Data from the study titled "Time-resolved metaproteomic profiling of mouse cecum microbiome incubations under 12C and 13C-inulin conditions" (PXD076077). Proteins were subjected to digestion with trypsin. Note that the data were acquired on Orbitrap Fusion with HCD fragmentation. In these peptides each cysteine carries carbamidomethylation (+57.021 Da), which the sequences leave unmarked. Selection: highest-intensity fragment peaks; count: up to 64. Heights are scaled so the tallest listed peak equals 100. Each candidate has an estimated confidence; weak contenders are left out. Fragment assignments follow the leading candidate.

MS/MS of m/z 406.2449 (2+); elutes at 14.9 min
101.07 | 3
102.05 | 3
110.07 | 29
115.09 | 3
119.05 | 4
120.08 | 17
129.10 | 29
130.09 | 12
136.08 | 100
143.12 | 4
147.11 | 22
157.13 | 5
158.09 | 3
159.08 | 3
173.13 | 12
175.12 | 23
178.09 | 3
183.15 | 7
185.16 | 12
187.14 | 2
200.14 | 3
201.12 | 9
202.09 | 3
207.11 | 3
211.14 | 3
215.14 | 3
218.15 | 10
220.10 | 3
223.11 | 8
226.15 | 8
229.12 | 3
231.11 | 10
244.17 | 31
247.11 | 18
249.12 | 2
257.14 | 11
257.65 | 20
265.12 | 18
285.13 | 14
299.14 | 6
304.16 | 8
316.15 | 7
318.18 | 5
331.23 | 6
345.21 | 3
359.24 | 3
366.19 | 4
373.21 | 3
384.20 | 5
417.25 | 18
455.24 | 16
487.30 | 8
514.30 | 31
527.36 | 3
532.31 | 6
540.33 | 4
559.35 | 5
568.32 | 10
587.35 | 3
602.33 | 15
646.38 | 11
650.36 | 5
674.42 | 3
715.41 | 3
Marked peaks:
147.11  y1
244.17  y2
527.36  y5
674.42  y6
285.13  b2
384.20  b3
455.24  b4
568.32  b5
129.10  y1-H2O
130.09  y1-NH3
226.15  y2-H2O
366.19  b3-H2O
257.14  a2
540.33  a5
318.18  internal-FVA
110.07  imm. H
120.08  imm. F
Proposed peptide: HFVALPK (prob. 99%)
Chemical formula: C40H62N10O8 | Calculated mass: 810.4752 Da | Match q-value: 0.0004 | Neutral mass: 810.475 Da | Order not shown by the fragments: none